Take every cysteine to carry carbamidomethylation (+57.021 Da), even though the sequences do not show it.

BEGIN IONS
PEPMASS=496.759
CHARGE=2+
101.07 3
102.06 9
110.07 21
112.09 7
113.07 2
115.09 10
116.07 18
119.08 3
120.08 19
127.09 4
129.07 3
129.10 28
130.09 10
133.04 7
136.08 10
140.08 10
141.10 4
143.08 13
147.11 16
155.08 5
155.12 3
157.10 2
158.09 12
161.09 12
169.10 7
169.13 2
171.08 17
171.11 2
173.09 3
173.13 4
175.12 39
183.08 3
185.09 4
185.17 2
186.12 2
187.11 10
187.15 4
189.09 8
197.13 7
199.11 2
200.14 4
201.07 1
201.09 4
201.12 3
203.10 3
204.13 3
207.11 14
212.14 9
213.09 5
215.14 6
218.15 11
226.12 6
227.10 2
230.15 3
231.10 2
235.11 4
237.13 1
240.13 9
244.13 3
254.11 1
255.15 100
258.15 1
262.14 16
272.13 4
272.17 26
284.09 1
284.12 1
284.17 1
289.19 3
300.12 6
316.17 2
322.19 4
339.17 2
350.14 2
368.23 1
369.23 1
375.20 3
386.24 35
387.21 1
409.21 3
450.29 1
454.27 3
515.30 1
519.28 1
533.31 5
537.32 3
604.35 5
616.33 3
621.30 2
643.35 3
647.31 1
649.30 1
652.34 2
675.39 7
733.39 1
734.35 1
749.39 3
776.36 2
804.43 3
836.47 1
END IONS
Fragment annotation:
- 147.11: y1 +K
- 218.15: y2 +A
- 289.19: y3 +A
- 386.24: y4 +P
- 533.31: y5 +F
- 604.35: y6 +A
- 675.39: y7 +A
- 804.43: y8 +E
- 189.09: b2 +ST
- 129.10: y1-H2O
- 130.09: y1-NH3
- 200.14: y2-H2O
- 201.12: y2-NH3
- 368.23: y4-H2O
- 171.08: b2-H2O
- 300.12: b3-H2O
- 161.09: a2
- 240.13: internal-PAA
- 254.11: internal-EAA-H2O
- 272.13: internal-EAA
- 316.17: internal-AFP
- 387.21: internal-AAFP
- 102.06: imm E
- 120.08: imm F
Top hit: STEAAFPAAK - 99%
Molecular formula: C44H69N11O15; Share of listed intensity explained: 31%; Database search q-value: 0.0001; Measured neutral mass: 991.503 Da

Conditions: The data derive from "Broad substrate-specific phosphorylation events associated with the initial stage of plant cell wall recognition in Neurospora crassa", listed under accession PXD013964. Sample origin: Neurospora crassa. Recorded for this sample: strain: FGSC 2489; genotype: wild type; medium: Vogel's salts, pre-grown on 2% sucrose; treatment: D-galacturonic acid + L-rhamnose; dose: 1 mM each; time: 2 minute. Cleaved with trypsin. Acquired on Q Exactive.